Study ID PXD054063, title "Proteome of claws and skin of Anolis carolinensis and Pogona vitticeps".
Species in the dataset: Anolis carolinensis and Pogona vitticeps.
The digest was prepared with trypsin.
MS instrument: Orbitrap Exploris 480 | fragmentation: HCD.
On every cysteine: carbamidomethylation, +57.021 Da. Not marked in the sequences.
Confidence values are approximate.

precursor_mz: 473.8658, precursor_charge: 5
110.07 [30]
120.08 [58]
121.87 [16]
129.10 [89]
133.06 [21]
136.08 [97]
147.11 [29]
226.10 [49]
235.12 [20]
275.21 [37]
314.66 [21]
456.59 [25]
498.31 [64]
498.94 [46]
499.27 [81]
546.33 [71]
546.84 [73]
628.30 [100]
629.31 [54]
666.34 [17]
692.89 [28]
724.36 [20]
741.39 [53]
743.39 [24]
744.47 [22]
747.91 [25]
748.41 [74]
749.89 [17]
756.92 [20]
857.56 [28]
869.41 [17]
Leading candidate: DQRVEIIQEYPHIELQVKK
Estimated probability: 0.90
Mods: none
Calculated mass: 2364.2801 Da
Bond coverage: 8 of 18
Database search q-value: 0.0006
From protein: Titin (TTN, A0ABM5EUM0)
Precursor neutral mass: 2364.293 Da
Order not shown by the fragments: D1-V4, I7-Y10, P11-H12, E14-V17
Marked peaks: 110.07 -> imm H | 129.10 -> y1-H2O | 136.08 -> imm Y | 147.11 -> y1 | 235.12 -> internal-PH | 275.21 -> y2 | 314.66 -> b5++ | 498.31 -> internal-RVEI | 499.27 -> b4 | 546.33 -> y9++ | 546.84 -> y9++ M+1 | 628.30 -> b5 | 629.31 -> b10-NH3++ | 724.36 -> b6-NH3 | 741.39 -> b6 | 744.47 -> y6 | 747.91 -> y12-NH3++ | 857.56 -> y7